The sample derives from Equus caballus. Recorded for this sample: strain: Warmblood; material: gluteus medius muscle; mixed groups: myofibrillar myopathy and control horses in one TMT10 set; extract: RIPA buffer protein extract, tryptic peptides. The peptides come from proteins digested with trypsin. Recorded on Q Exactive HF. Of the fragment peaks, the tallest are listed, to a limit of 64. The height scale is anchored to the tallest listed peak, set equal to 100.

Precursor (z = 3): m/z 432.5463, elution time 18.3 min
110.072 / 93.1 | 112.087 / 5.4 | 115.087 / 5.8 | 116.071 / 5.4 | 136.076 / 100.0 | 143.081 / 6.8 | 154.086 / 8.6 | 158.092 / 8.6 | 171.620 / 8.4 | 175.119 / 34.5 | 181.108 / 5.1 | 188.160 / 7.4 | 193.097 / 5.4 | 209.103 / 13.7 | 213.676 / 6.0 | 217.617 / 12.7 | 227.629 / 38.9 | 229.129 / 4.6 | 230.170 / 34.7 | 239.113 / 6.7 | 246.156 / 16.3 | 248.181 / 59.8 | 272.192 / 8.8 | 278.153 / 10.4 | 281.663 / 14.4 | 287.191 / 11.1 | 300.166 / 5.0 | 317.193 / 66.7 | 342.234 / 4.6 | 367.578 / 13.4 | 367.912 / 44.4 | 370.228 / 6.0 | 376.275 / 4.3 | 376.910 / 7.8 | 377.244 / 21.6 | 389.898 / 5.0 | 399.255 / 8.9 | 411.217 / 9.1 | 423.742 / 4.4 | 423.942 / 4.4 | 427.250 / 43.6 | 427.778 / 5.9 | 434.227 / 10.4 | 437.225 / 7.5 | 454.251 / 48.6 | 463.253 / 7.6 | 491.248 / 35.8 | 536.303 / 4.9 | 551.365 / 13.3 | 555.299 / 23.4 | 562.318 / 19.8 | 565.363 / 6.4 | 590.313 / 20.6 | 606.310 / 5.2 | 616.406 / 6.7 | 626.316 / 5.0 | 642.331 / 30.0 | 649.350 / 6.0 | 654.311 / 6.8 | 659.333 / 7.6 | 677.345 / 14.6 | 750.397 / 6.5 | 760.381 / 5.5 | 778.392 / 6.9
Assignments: y1 +R = 175.12, y2 +A = 246.16, y3 +A = 317.19, y4 +H = 454.25, y4++ = 227.63, y5 +T = 555.30, y5++ = 278.15, y6 +S = 642.33, b1 +[TMT6plex]-G = 287.19, b2 +M[Oxidation] = 434.23, b3 +G = 491.25, b4 +Y = 654.31, y1-NH3 = 158.09, y2-NH3 = 229.13, y3-NH3 = 300.17, y4-NH3 = 437.23, b2-CH4SO = 370.23, b3-CH4SO = 427.25, b4-CH4SO = 590.31, b5-CH4SO = 677.35, b6-CH4SO = 778.39, a3 = 463.25, a4 = 626.32, precursor-CH4SO+++ = 411.22, internal AA-CO = 115.09, internal AA = 143.08, internal HA-CO = 181.11, internal HA = 209.10, internal TH = 239.11, immonium H = 110.07, immonium R-NH3 = 112.09, immonium Y = 136.08, cleaved tag = 230.17
Possible peptides:
  [TMT6plex]-GM[Oxidation]GYSTHAAR, 99%
Mods: a TMT 6/10/11-plex tag on the N-terminus and oxidation on M2
Molecular formula: C51[13C]4H87N16[15N]O17S
Matched intensity: 68%
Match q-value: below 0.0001
Observed mass: 1294.617 Da
Order not fixed by the main ion series: none